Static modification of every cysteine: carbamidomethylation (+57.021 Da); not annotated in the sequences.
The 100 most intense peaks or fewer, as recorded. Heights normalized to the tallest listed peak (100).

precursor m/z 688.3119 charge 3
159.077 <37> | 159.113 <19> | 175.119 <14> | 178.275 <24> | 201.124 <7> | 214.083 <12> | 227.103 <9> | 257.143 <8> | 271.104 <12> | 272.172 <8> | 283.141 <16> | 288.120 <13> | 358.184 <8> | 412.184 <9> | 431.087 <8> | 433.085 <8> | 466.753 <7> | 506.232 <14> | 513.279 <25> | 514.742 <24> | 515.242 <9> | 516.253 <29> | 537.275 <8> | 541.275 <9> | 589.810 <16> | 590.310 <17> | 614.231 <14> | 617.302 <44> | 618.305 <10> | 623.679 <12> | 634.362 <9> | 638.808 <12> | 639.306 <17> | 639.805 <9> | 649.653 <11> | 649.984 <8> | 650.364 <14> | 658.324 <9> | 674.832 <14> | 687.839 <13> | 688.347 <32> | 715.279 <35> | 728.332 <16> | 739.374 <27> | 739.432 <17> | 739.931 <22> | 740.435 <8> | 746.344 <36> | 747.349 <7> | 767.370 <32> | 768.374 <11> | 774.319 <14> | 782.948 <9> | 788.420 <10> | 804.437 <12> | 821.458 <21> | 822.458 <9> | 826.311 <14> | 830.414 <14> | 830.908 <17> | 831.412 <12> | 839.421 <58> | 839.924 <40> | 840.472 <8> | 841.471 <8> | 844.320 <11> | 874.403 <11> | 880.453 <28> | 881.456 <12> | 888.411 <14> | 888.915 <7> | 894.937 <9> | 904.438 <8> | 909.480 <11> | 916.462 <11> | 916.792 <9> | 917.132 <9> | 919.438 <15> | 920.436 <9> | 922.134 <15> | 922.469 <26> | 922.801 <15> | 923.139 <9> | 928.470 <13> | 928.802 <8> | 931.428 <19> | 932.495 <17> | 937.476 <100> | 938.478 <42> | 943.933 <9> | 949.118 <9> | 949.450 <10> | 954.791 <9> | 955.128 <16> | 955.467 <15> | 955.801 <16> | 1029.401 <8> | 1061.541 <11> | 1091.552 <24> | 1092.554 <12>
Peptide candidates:
1) SAEPRPELGPGQETGTNS(ph)R (90%)
2) SAEPRPELGPGQETGT(ph)NSR (5%)
Mods: phosphorylation on S18 | Calculated mass: 2061.9117 Da | Mass error: +1.1 ppm | Share of listed intensity explained: 54% | Bonds covered: 12 of 18 | Order taken from the database: S1-A2, P4-R5, P6-E7, G15-S18
Fragment ions (first sequence): 937.476 b9+ | 839.421 y16-H3PO4++ | 617.302 y6-H3PO4+ | 938.478 b9+ 13C | 839.924 y16-H3PO4++ 13C | 159.077 b2+ | 746.344 y7-H3PO4+ | 715.279 y6+ | 767.370 b7+ | 516.253 y5-H3PO4+ | 880.453 b8+ | 739.374 a7+ | 513.279 a5+ | 514.742 y10-H3PO4++ | 1091.552 b11+ | 931.428 y9-H3PO4+ | 283.141 internal PGQ | 888.411 y16++ | 175.119 y1+ | 826.311 y7-H2O+ | 614.231 y5+ | 650.364 internal PRPELG | 674.832 b13++ | 288.120 b3+ | 881.456 b8+ 13C | 1092.554 b11+ 13C | 768.374 b7+ 13C | 874.403 y8-H3PO4+ | 909.480 a9+ | 844.320 y7+ | 618.305 y6-H3PO4+ 13C | 515.242 y10-H3PO4++ 13C | 541.275 b5+ | 227.103 internal EP | 943.933 y17-H2O++ | 412.184 internal PGQE | 537.275 b11-H2O++ | 1029.401 y9+ | 358.184 y3-H3PO4+ | 747.349 y7-H3PO4+ 13C | 888.915 y16++ 13C

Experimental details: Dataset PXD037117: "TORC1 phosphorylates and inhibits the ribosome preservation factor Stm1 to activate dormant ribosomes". Species in the dataset: Saccharomyces cerevisiae and Homo sapiens. Sample details: extract: phosphopeptides (Fe(III)-IMAC enrichment). The instrument was Orbitrap Fusion Lumos.